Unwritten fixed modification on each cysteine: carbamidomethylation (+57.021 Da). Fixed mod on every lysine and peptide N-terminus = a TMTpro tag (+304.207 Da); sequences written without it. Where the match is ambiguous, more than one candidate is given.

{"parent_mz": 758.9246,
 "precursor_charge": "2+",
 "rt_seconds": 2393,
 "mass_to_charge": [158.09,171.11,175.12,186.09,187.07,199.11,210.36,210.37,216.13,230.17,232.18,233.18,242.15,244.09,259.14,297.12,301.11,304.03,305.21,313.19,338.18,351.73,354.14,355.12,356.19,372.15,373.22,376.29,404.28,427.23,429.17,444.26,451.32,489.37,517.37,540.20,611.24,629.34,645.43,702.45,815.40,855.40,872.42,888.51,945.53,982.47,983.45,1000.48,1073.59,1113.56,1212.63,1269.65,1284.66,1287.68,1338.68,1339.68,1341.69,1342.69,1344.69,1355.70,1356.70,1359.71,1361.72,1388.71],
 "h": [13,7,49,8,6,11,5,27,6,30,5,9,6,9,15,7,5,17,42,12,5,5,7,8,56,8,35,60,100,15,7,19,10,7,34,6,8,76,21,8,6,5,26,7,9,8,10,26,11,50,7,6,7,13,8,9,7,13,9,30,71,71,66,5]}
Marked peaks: y(1) (175.12) | y(3) (373.22) | y(4) (444.26) | y(6) (629.34) | y(8) (815.40) | y(9) (872.42) | y(10) (1000.48) | y(11) (1113.56) | b(1) (404.28) | b(2) (517.37) | b(3) (645.43) | b(4) (702.45) | b(6) (888.51) | b(7) (945.53) | b(8) (1073.59) | y(1)-NH3 (158.09) | y(2)-NH3 (259.14) | y(3)-NH3 (356.19) | y(4)-NH3 (427.23) | y(9)-NH3 (855.40) | y(10)-H2O (982.47) | y(10)-NH3 (983.45) | a(1) (376.29) | a(2) (489.37) | int. PT-CO (171.11) | int. QG (186.09) | int. GE (187.07) | int. PT (199.11) | int. IQ (242.15) | int. GGE (244.09) | int. GGEG (301.11) | int. QGGE (372.15) | intact tag (305.21)
ID: VIQGGEGQAPTR
Confidence: confident, 99%
Not ruled out: none close
PTMs: only the fixed ones; Molecular formula: C58[13C]7H110N18[15N]2O21; Calculated mass: 1515.8330 Da; Bonds covered: 9 of 11; Taxon: Rattus norvegicus; Cleavage: one end was not made by the enzyme; Residues the ladder does not order: G5-E6, P10-T11

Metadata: The origin of the sample is Rattus norvegicus. Sample conditions: strain: Wistar (RjHan:WI), male; material: liver; fraction: 2. Proteolytic enzyme: trypsin. Recorded with HCD fragmentation (instrument: Q Exactive HF).